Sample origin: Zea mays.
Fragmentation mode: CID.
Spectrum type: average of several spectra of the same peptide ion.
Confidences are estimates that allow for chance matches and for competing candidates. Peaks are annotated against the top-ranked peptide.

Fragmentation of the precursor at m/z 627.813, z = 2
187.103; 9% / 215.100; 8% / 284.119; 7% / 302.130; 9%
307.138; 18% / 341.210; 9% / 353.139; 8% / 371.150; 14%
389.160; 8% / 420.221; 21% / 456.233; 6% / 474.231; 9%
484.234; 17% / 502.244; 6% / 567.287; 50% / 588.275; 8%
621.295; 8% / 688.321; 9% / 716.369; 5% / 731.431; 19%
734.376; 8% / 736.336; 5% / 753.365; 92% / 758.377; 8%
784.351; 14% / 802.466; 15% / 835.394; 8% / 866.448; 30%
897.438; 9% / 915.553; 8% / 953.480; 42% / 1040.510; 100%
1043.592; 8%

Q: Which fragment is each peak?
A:
- 307.14: y(2)
- 420.22: y(3)
- 567.29: y(4)
- 753.37: y(5)
- 866.45: y(6)
- 953.48: y(7)
- 1040.51: y(8)
- 215.10: b(2)
- 302.13: b(3)
- 389.16: b(4)
- 502.24: b(5)
- 688.32: b(6)
- 835.39: b(7)
- 736.34: y(5)-NH3
- 284.12: b(3)-H2O
- 371.15: b(4)-H2O
- 484.23: b(5)-H2O
- 187.10: a(2)
- 474.23: internal-SSLW

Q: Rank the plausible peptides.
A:
#1 DVSSLWFLC(+57.02)K	almost certain

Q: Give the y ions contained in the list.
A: y2, y3, y4, y5, y6, y7 and y8.

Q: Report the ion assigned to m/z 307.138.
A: The peak at m/z 307.138 belongs to y(2), i.e. the last 2 residues (CK), charge 1+.